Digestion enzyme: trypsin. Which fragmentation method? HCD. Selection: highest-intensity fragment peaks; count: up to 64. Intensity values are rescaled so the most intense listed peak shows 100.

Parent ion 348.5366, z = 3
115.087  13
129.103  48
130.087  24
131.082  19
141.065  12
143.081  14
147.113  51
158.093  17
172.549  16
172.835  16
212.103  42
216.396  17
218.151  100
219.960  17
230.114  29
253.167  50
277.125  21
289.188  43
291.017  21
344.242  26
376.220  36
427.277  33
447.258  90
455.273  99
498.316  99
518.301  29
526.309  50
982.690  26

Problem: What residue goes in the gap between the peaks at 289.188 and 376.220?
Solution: Gap of 87.032 observed, consistent with residue mass 87.032 for serine (S).

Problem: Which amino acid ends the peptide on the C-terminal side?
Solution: K (lysine).

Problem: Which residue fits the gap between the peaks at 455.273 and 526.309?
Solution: The difference is 71.036, which corresponds to alanine (A), residue mass 71.037.

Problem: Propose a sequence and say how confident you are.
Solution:
- LRGQAAASAAK (almost certain)

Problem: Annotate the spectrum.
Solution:
- 218.151: y(2)
- 455.273: b(4)
- 498.316: a(5)
- 447.258: y(5)
- 147.113: y(1)
- 526.309: b(5)
- 253.167: b(2)-NH3
- 129.103: y(1)-H2O
- 289.188: y(3)
- 212.103: int AAS-H2O
- 376.220: y(4)
- 427.277: a(4)
- 230.114: int AAS
- 130.087: y(1)-NH3
- 143.081: int AA
- 115.087: int AA-CO

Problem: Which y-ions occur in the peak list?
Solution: y1, y2, y3, y4 and y5.

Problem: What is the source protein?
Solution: Large ribosomal subunit protein uL2z (RPL8A, P46286), residues 246 to 256.

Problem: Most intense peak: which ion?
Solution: The peak at m/z 218.151 belongs to y(2), i.e. the last 2 residues (AK), charge 1+.

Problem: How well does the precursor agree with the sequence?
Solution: From the calculated m/z, 348.5367, an error of -0.4 ppm follows.